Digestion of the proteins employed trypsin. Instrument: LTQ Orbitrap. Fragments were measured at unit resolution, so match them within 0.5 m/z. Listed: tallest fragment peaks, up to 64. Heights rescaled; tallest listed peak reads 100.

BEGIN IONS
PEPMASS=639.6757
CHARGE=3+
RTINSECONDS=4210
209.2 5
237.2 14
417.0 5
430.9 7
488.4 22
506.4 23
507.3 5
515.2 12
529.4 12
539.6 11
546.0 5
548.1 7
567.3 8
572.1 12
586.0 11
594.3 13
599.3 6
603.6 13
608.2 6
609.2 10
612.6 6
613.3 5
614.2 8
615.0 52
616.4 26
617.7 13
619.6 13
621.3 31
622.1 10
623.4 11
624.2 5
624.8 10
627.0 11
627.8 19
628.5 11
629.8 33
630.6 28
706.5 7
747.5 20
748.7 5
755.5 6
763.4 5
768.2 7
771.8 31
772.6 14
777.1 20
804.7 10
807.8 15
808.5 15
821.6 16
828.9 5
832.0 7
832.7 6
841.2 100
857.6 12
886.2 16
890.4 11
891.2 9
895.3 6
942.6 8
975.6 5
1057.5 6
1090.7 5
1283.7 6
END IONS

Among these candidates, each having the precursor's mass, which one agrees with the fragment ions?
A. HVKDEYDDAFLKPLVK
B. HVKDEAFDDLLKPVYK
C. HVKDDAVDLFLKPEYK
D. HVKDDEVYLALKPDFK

Best fit: B
b and y ions that find a matching peak: 7 for A, 21 for B, 7 for C and 11 for D.

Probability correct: 0.99
Interpreted peaks:
a2: 209.2
b2: 237.2
y8^2 or y4-18: 488.4
y4: 506.4
y4 iso1: 507.3
b9^2: 529.4
y9^2: 546.0
b10^2: 586.0
y15^3: 594.3
b5: 609.2
y5-18: 616.4
y10^2: 619.6
b12^2: 706.5
y6: 747.5
y6 iso1: 748.7
y13^2: 777.1
b14^2: 804.7
y14-18^2: 832.0
y14^2: 841.2
b15^2: 886.2
y15^2: 890.4
b8: 942.6
y8: 975.6
b9: 1057.5
y9: 1090.7
b11: 1283.7